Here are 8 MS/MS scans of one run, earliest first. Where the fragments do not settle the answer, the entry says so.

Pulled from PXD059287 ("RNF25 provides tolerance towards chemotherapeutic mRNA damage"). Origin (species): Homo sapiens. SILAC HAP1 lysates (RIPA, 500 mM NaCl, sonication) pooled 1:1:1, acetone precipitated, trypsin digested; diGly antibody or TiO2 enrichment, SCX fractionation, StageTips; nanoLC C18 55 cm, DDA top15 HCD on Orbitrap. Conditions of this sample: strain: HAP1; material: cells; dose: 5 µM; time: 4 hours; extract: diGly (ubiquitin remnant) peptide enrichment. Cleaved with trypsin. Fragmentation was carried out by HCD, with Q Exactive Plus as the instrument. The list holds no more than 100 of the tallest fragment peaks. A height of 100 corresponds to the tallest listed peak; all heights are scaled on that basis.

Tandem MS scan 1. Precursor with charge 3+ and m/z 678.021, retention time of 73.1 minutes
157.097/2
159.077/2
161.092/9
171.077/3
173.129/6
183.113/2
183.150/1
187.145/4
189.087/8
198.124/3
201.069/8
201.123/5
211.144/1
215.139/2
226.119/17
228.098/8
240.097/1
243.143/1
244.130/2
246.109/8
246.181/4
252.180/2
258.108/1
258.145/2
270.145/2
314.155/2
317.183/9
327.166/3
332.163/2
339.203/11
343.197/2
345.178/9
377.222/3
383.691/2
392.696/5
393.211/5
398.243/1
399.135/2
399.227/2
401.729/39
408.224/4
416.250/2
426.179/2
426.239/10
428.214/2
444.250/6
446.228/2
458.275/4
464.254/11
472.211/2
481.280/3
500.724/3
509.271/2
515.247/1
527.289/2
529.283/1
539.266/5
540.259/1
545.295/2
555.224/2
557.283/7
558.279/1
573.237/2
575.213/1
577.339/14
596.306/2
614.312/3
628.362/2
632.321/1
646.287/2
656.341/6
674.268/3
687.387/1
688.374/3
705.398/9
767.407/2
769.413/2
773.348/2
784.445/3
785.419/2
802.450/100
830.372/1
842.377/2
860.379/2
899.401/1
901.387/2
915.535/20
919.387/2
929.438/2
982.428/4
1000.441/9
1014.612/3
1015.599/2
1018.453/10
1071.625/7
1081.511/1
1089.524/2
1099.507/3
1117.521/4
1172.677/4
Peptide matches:
1) TSGVVTSC[+125.0477]TGVLPQLSMVK (0.90)
Source protein: DNA replication licensing factor MCM2 (MCM2, P49736)
Peaks accounted for:
  157.097 internal GV
  159.077 internal TG
  161.092 a2
  171.077 b2-H2O
  173.129 internal VT-CO
  183.113 internal VT-H2O
  183.150 internal LP-CO
  189.087 b2
  198.124 internal PQ-CO
  201.123 internal VT
  211.144 internal LP
  226.119 internal PQ
  228.098 b3-H2O
  244.130 internal SGV
  246.109 b3
  246.181 y2
  258.145 internal TGV
  314.155 internal LSM-H2O
  317.183 a4
  327.166 b4-H2O
  332.163 internal LSM
  339.203 internal LPQ
  343.197 internal SGVV
  345.178 b4
  377.222 y3
  393.211 y7-NH3++
  401.729 y7++
  416.250 a5
  426.239 b5-H2O
  444.250 b5
  458.275 y8++
  464.254 y4
  545.295 b6
  577.339 y5
  614.312 b7-H2O
  632.321 b7
  656.341 internal PQLSMV
  687.387 y6-H2O
  688.374 y6-NH3
  705.398 y6
  784.445 y7-H2O
  785.419 y7-NH3
  802.450 y7
  842.377 b8-H2O
  860.379 b8
  915.535 y8
  1000.441 b10-H2O
  1014.612 y9
  1018.453 b10
  1071.625 y10
  1089.524 a11
  1099.507 b11-H2O
  1117.521 b11
  1172.677 y11

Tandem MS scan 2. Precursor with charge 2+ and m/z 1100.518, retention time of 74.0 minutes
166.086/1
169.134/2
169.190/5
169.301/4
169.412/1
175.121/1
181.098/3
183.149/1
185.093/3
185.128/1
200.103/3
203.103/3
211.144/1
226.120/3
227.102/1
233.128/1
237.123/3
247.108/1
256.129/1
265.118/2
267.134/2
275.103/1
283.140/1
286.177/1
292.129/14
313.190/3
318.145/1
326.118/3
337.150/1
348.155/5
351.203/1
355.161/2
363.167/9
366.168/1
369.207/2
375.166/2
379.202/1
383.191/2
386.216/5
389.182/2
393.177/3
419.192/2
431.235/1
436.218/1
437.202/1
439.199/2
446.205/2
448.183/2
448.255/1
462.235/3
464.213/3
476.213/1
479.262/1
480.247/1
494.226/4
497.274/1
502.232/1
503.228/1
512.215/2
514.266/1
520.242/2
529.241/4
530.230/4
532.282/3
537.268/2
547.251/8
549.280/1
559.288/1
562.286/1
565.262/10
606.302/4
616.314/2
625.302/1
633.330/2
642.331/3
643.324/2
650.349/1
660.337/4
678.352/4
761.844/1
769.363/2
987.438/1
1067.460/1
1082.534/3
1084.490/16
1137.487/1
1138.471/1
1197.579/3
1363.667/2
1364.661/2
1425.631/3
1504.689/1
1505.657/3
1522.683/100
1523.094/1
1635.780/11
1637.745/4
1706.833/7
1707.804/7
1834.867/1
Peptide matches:
1) TTYQALPC[+125.0477]LPSMYGYPNR (0.90)
Source protein: Coatomer subunit alpha (COPA, P53621)
Peaks accounted for:
  175.121 y1
  183.149 internal LP-CO
  185.093 b2-H2O
  185.128 internal AL
  200.103 internal QA
  203.103 b2
  211.144 internal LP
  237.123 internal TY-CO
  247.108 internal TY-H2O
  265.118 internal TY
  292.129 internal YQ
  313.190 internal QAL
  318.145 internal GYP
  326.118 internal PC[+125.0477]
  348.155 b3-H2O
  363.167 internal YQA
  366.168 b3
  375.166 internal YPN
  386.216 y3
  393.177 internal TYQ
  439.199 internal LPC[+125.0477]
  464.213 internal TYQA
  476.213 b4-H2O
  494.226 b4
  537.268 a5
  547.251 b5-H2O
  549.280 y4
  565.262 b5
  606.302 y5
  650.349 a6
  660.337 b6-H2O
  678.352 b6
  761.844 y12++
  769.363 y6
  987.438 y8
  1067.460 y9-NH3
  1084.490 y9
  1197.579 y10
  1425.631 y11
  1504.689 y12-H2O
  1505.657 y12-NH3
  1522.683 y12
  1635.780 y13
  1834.867 y15

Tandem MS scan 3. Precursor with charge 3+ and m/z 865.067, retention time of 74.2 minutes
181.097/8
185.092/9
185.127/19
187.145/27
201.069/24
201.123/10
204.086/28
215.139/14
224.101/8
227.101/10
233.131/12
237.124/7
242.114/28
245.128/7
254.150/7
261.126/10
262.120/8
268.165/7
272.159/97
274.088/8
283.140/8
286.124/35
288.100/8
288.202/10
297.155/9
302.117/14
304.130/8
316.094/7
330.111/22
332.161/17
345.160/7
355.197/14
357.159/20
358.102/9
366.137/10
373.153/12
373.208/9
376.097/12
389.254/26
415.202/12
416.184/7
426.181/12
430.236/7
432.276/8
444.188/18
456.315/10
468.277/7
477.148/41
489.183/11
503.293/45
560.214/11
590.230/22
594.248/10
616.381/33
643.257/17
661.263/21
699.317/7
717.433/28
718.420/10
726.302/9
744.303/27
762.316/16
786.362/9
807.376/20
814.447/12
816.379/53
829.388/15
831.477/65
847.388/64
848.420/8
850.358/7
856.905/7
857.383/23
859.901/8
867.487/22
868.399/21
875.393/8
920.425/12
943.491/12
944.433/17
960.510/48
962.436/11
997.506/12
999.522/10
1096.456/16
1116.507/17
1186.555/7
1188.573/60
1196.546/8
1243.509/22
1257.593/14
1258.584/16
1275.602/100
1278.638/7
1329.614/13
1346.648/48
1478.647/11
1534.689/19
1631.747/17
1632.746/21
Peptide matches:
1) TC[+125.0477]M[+15.9949]IATISPGMASC[+125.0477]ENTLNTLR (0.90)
Source protein: Kinesin-like protein KIF2A (KIF2A, O00139)
Peaks accounted for:
  185.092 internal SP
  185.127 internal IA
  187.145 internal TI-CO
  201.123 internal IS
  215.139 internal TI
  224.101 internal SPG-H2O
  233.131 internal M[+15.9949]I-CO
  242.114 internal SPG
  261.126 internal M[+15.9949]I
  286.124 internal PGM
  288.100 internal SC[+125.0477]-CO
  288.202 y2
  302.117 a2
  316.094 internal SC[+125.0477]
  330.111 b2
  355.197 internal ISPG
  357.159 internal PGMA
  373.153 internal SPGM
  373.208 internal ATIS
  376.097 internal C[+125.0477]M[+15.9949]
  389.254 y3
  444.188 internal PGMAS
  477.148 b3
  489.183 internal C[+125.0477]M[+15.9949]I
  503.293 y4
  590.230 b4
  616.381 y5
  643.257 b5-H2O
  661.263 b5
  717.433 y6
  744.303 b6-H2O
  762.316 b6
  807.376 y14-H2O++
  814.447 y7-NH3
  816.379 y14++
  831.477 y7
  857.383 b7-H2O
  859.901 y15++
  875.393 b7
  943.491 y8-NH3
  944.433 b8-H2O
  960.510 y8
  962.436 b8
  1116.507 b10
  1188.573 y9
  1257.593 y10-H2O
  1258.584 y10-NH3
  1275.602 y10
  1329.614 y11-NH3
  1346.648 y11
  1534.689 y13
  1631.747 y14
  1632.746 y14 isotope

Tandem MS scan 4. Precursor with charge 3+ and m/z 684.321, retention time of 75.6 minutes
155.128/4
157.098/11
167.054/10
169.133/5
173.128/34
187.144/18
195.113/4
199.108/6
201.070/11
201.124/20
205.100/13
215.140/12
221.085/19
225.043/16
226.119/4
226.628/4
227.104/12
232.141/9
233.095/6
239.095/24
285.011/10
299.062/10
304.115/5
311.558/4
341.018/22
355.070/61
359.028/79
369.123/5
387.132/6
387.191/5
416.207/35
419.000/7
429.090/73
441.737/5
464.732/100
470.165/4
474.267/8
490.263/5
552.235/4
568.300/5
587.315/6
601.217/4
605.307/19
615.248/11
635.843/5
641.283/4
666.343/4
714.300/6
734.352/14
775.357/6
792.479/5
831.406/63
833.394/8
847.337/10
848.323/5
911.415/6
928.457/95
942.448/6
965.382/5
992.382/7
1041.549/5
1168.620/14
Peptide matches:
1) TMC[+125.0477]GTLDYLPPEMIEGR (0.90)
Peaks accounted for:
  205.100 a2
  232.141 y2
  233.095 b2
  369.123 internal C[+125.0477]GT-H2O
  387.132 internal C[+125.0477]GT
  387.191 internal GTLD
  416.207 y7++
  464.732 y8++
  474.267 y4
  601.217 b5-H2O
  605.307 y5
  714.300 b6-H2O
  734.352 y6
  831.406 y7
  847.337 b7
  928.457 y8
  992.382 b8-H2O
  1041.549 y9

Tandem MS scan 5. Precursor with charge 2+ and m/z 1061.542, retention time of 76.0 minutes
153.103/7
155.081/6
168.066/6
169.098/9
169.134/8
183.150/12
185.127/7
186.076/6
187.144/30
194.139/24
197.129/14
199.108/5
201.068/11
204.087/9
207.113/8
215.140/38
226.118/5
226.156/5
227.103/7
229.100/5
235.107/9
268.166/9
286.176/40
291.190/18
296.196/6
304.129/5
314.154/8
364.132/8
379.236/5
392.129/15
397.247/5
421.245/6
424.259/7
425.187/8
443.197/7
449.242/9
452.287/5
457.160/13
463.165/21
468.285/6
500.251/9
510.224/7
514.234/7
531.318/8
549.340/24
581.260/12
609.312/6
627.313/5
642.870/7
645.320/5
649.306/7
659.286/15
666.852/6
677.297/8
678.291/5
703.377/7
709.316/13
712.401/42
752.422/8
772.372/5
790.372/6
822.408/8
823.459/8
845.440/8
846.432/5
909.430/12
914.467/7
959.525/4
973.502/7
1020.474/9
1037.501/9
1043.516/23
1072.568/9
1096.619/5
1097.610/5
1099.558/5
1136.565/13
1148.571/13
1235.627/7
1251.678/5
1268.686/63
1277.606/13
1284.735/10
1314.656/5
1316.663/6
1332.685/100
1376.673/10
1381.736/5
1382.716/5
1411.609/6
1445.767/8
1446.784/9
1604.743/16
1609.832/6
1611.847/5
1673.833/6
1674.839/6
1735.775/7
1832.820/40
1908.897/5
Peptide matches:
1) TLAYC[+125.0477]IPVVQSLQAM[+15.9949]ESK (0.90)
Source protein: ATP-dependent DNA helicase DDX31 (DDX31, Q9H8H2)
Peaks accounted for:
  187.144 a2
  197.129 b2-H2O
  215.140 b2
  268.166 b3-H2O
  286.176 b3
  296.196 internal PVV
  421.245 a4
  424.259 internal PVVQ
  449.242 b4
  463.165 internal AYC[+125.0477]
  510.224 y4
  581.260 y5
  609.312 y11-H2O++
  645.320 y6-CH4SO
  649.306 a5
  659.286 b5-H2O
  666.852 y12++
  677.297 b5
  709.316 y6
  772.372 b6-H2O
  790.372 b6
  822.408 y7
  845.440 y8-CH4SO
  909.430 y8
  973.502 y9-CH4SO
  1020.474 y9-NH3
  1037.501 y9
  1072.568 y10-CH4SO
  1136.565 y10
  1235.627 y11
  1268.686 y12-CH4SO
  1314.656 y12-H2O
  1332.685 y12
  1445.767 y13
  1609.832 y14-CH4SO
  1673.833 y14
  1674.839 y14 isotope

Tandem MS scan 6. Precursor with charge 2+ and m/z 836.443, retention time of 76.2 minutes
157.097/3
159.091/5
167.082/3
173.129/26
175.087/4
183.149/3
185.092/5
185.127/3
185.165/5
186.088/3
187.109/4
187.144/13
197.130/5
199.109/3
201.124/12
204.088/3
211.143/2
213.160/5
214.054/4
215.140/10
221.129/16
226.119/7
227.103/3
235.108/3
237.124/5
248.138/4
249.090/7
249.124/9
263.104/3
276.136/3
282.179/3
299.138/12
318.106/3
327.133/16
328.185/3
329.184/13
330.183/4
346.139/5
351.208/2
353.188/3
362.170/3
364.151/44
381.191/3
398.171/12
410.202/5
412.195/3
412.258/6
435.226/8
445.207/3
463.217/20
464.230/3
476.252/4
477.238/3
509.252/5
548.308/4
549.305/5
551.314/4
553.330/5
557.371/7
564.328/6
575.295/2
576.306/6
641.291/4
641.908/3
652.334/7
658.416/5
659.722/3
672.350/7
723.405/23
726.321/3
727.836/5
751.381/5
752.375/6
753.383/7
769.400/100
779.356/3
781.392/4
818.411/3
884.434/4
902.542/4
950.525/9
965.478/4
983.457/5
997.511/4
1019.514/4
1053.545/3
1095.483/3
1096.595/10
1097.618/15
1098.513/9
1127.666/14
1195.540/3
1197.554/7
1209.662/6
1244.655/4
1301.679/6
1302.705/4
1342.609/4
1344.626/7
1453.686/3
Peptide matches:
1) TFDVIVIDPPWQNK (0.99)
Chemical formula: C79H118N18O22
Calculated monoisotopic mass: 1670.8668 Da
Bonds covered: 9 of 13
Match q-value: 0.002
Source protein: N(6)-adenine-specific methyltransferase METTL4 (METTL4, Q8N3J2)
Peaks accounted for:
  159.091 immonium W
  221.129 a2
  249.124 b2
  328.185 internal DVI
  346.139 b3-H2O
  362.170 internal FDV
  364.151 b3
  381.191 internal PPW
  435.226 a4
  445.207 b4-H2O
  463.217 b4
  509.252 internal PPWQ
  548.308 a5
  575.295 y4
  576.306 b5
  672.350 y5
  752.375 y6-NH3
  769.400 y6
  884.434 y7
  997.511 y8
  1096.595 y9
  1209.662 y10

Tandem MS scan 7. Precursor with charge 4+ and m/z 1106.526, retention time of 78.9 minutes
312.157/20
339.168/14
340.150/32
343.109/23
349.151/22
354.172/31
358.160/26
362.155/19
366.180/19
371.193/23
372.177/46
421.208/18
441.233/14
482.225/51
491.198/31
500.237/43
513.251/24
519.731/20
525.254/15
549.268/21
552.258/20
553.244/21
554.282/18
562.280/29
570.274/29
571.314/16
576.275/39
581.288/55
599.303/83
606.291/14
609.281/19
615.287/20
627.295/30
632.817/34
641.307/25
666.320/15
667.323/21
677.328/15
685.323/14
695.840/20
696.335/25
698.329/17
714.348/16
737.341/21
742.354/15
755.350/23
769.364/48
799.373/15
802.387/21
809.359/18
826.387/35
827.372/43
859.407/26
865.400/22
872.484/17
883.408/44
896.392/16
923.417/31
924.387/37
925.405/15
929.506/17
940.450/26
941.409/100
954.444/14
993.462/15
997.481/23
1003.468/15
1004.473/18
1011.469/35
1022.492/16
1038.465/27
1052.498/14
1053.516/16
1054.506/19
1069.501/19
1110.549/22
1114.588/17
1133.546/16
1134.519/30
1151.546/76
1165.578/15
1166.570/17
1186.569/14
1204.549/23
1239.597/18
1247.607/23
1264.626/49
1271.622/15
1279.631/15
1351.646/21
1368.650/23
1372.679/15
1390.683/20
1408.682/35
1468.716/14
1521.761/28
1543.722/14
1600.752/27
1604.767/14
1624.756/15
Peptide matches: unidentified

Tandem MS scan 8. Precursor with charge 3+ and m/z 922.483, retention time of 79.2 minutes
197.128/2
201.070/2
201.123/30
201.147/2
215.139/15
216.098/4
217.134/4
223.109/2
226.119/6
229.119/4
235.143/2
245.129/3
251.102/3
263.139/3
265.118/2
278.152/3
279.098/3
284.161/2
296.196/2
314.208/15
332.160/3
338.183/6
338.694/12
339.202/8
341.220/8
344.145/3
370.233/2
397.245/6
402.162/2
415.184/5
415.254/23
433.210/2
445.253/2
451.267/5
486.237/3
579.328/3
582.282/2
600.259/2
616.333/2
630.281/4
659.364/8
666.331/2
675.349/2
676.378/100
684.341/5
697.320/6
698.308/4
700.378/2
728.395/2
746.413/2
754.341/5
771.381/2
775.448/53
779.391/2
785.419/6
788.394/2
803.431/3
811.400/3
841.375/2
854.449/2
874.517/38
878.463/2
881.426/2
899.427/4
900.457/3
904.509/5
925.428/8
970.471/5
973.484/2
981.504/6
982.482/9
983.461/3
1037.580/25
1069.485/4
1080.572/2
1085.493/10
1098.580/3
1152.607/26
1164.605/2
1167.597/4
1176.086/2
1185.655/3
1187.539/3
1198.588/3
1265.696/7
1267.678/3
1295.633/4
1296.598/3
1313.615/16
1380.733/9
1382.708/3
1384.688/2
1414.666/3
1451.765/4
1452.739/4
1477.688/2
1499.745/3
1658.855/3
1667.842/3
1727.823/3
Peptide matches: not identified